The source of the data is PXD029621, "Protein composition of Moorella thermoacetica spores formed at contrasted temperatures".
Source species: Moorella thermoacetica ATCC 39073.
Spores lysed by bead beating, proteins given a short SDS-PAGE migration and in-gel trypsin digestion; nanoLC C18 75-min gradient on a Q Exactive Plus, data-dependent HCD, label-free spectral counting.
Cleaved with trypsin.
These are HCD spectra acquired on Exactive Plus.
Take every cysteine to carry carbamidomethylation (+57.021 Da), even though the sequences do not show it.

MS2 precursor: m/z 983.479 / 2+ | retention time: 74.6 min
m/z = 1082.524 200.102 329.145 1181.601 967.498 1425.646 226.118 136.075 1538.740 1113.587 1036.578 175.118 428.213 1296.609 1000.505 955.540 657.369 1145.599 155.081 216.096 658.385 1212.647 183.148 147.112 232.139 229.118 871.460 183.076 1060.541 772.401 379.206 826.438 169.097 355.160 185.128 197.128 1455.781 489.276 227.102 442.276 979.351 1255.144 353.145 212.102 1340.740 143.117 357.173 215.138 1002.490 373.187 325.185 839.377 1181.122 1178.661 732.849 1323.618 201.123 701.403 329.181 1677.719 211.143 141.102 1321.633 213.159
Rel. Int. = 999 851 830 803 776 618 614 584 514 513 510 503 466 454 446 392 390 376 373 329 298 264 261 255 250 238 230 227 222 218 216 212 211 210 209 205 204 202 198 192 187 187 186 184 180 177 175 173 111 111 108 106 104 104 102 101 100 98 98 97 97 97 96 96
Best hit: AQEVIEDVDGEFAALFGR
Confidence: 0.99
Other possibilities: n/a
Modifications: none
Chemical formula: C87H132N22O30
Calculated mass: 1964.9480 Da
Share of listed intensity explained: 41%
Cleavages seen: 11 of 17
Observed mass: 1964.943 Da
Annotated peaks:
  1082.524 y10+
  200.102 b2+
  329.145 b3+
  1181.601 y11+
  967.498 y9+
  1425.646 y13+
  1538.740 y14+
  175.118 y1+
  428.213 b4+
  1296.609 y12+
  232.139 y2+
  183.076 b2-NH3+
  379.206 y3+
  357.173 internal QEV